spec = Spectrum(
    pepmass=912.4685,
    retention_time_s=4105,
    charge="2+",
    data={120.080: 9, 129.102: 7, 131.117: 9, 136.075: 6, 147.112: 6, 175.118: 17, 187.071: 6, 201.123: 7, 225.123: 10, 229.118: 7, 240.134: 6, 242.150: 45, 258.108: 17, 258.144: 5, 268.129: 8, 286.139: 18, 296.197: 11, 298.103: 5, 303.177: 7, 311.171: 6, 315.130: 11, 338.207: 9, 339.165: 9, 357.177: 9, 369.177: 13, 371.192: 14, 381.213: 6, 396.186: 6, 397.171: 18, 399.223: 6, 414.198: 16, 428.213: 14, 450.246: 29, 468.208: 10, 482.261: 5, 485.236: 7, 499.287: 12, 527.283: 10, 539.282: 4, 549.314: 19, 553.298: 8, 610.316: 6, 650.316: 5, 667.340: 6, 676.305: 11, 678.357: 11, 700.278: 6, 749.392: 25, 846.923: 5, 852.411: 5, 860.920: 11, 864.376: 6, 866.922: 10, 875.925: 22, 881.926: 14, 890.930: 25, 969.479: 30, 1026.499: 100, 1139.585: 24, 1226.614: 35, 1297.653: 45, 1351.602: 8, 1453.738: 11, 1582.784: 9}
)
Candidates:
  IQEGVASLGGYAEVFQR, 99%
Explained intensity: 69% | Bond coverage: 14 of 16 | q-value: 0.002 | Residues whose order the peaks leave open: I1-Q2, G10-Y11
What each peak is: y1 = 175.118 | y2 = 303.177 | y3 = 450.246 | y4 = 549.314 | y5 = 678.357 | y6 = 749.392 | y8 = 969.479 | y9 = 1026.499 | y10 = 1139.585 | y11 = 1226.614 | y12 = 1297.653 | y14 = 1453.738 | y15 = 1582.784 | b2 = 242.150 | b3 = 371.192 | b4 = 428.213 | b5 = 527.283 | y16-H2O 2+ = 846.923 | b2-NH3 = 225.123 | b7-H2O = 667.340 | a5 = 499.287 | EG internal = 187.071 | SL internal = 201.123 | EV internal = 229.118 | VAS-H2O internal = 240.134 | QE internal = 258.108 | VAS internal = 258.144 | EGV-H2O internal = 268.129 | EGV internal = 286.139 | QEG internal = 315.130 | EGVA internal = 357.177 | QEGV internal = 414.198 | imm. F = 120.080 | imm. Y = 136.075

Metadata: The study asks whether two mirusvirus-like genomic elements in the marine protist Aurantiochytrium limacinum, an episome (AurliV-1) and a chromosomal integrant (AurliV-2), are expressed and produce virions. Proteomes of cells grown in standard medium and under starvation were compared by label-free DDA and DIA LC-MS/MS to detect and quantify viral proteins. Recorded for this sample: organism: Aurantiochytrium limacinum; strain: ATCC MYA-1381. Proteins were proteolysed with trypsin. For these measurements the instrument was Orbitrap Fusion Lumos and fragmentation was done by HCD.